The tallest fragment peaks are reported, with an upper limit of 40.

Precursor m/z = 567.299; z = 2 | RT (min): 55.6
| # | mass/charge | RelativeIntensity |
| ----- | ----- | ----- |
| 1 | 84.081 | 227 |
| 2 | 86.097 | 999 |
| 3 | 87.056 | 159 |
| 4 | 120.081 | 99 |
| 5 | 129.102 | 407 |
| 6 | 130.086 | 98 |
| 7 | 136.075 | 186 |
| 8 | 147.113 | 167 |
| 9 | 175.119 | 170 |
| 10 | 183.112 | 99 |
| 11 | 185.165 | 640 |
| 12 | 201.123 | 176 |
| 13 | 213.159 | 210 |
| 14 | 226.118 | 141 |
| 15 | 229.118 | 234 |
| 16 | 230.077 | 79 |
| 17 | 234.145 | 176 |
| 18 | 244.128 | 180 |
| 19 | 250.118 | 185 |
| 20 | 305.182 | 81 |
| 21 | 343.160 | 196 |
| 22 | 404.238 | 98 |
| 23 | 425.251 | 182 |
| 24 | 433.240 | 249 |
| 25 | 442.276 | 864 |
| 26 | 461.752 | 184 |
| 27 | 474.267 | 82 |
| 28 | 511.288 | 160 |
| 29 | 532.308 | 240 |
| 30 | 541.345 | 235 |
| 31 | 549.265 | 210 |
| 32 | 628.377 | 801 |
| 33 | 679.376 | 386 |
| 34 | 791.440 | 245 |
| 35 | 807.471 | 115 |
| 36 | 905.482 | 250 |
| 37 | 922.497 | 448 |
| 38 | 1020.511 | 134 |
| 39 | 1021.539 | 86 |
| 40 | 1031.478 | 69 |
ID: LDNYSVPGLR
ID confidence: firm
Modifications: none | Theoretical neutral mass: 1132.5877 Da | Matched intensity: 49% | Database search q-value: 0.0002 | Protein match: Uncharacterized protein (PBR_0667, D8DZR0) | Protein positions: 243-252 | Measured neutral mass: 1132.583 Da
Peak assignments:
  86.097 immonium L/I
  87.056 immonium N
  136.075 immonium Y
  175.119 y1
  201.123 a2
  229.118 b2
  230.077 int. DN
  343.160 b3
  425.251 y4-17
  442.276 y4
  541.345 y5
  628.377 y6
  791.440 y7
  905.482 y8
  1020.511 y9

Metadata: Derived from Segatella baroniae B14. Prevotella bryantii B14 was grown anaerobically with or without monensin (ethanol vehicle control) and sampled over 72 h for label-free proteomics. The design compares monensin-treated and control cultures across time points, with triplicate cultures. Protein digestion was performed with trypsin. Note that the data were acquired on Q Exactive HF with HCD fragmentation.